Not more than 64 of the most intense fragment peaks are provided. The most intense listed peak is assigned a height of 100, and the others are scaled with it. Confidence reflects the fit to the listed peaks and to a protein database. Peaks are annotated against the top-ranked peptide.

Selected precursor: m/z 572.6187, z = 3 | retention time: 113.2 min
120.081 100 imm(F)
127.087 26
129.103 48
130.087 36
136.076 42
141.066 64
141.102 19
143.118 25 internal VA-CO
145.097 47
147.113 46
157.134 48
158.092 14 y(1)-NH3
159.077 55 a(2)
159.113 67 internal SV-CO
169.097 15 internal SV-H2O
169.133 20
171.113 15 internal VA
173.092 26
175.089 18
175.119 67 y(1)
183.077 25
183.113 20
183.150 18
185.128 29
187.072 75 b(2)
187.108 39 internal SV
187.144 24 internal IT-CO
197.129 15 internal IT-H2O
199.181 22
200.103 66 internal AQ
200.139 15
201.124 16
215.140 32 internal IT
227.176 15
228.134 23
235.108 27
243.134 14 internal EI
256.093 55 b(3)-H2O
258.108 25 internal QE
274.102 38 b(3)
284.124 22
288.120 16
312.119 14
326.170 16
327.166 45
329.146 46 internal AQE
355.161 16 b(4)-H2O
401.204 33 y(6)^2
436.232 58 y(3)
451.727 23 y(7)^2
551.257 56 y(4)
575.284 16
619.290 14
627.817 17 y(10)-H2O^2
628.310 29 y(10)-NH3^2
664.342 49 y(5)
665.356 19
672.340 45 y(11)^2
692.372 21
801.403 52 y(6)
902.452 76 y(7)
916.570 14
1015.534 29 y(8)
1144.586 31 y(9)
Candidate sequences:
  ADSVAQEITHIDFNR | 99%
Theoretical neutral mass: 1714.8275 Da | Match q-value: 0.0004 | Protein match: Phosphatidylinositol-3,5-bisphosphate 3-phosphatase MTMR3 (mtm-3, Q22712) | Residues: 247-261 | Neutral mass: 1714.834 Da

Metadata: Species in the dataset: Caenorhabditis elegans and Homo sapiens. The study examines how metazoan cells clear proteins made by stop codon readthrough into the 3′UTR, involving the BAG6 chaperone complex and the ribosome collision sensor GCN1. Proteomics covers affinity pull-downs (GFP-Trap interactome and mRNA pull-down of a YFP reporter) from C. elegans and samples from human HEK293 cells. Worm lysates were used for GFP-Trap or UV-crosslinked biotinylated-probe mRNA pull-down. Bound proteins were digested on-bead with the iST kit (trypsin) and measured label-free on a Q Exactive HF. For digestion, trypsin was used. Instrument: Q Exactive HF; fragmentation: HCD.